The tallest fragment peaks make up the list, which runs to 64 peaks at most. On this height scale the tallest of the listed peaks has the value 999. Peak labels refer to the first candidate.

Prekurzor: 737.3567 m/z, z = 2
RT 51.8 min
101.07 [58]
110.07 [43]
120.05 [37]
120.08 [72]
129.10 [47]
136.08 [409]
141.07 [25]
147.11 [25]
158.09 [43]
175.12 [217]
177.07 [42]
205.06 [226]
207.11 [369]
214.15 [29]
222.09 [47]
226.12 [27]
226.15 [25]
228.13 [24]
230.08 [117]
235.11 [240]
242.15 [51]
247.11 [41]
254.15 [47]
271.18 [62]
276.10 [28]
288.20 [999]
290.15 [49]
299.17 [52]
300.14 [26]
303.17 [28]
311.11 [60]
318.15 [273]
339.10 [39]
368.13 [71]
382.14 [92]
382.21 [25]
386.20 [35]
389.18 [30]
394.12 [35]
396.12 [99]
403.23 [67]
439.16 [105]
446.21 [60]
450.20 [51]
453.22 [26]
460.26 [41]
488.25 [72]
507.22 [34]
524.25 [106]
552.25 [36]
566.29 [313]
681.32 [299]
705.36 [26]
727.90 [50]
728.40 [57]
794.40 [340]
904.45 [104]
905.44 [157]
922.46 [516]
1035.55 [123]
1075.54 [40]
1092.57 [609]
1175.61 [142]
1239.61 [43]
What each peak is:
mz,ion
101.07,Q immonium
136.08,Y immonium
158.09,y1-NH3
175.12,y1
177.07,internal M(+15.99)G-CO
205.06,internal M(+15.99)G
207.11,a2
214.15,internal LQ-CO
235.11,b2
242.15,internal LQ
271.18,y2-NH3
288.20,y2
299.17,internal GLQ
311.11,internal YM(+15.99)
318.15,b3-CH4SO
368.13,internal YM(+15.99)G
382.14,b3
386.20,y3-NH3
394.12,internal DYD
403.23,y3
439.16,b4
446.21,internal M(+15.99)GLQ
453.22,y7-NH3^2
488.25,b5-CH4SO
524.25,a5
552.25,b5
566.29,y4
681.32,y5
705.36,prec-CH4SO^2
794.40,y6
904.45,y7-H2O
905.44,y7-NH3
922.46,y7
1035.55,y8
1075.54,y9-NH3
1092.57,y9
1175.61,y10-CH4SO
1239.61,y10
Sequence: AYM(+15.99)GLQIDYDLR
Est. probability: 99%
Calculated monoisotopic mass: 1472.6970 Da
Precursor error: +1.3 ppm
Backbone bonds with an ion: 10 of 11
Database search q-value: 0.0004

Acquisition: The sample under study is from Drosophila melanogaster. The study asks how piRNA precursors from dual-strand clusters in Drosophila ovaries are exported from the nucleus, and identifies Bootlegger and Nxf3 as required factors. Nxf3 was immunoprecipitated from wild-type ovaries and its co-purifying proteins were identified by mass spectrometry. Ovaries from about 100 w1118 flies lysed in RIPA buffer, Nxf3 immunoprecipitated with an antibody on protein A/G magnetic beads, trypsin-digested on beads, analysed on a Q Exactive HF and searched with SequestHT in Proteome Discoverer 2.2. Sample conditions: strain: w1118; material: ovary; genotype: wild type (control); time: 3-5 days old; treatment: Nxf3 immunoprecipitation; extract: anti-Nxf3 immunoprecipitate, on-bead trypsin digest. The enzyme used for digestion was trypsin. Data were collected with HCD fragmentation on Q Exactive HF.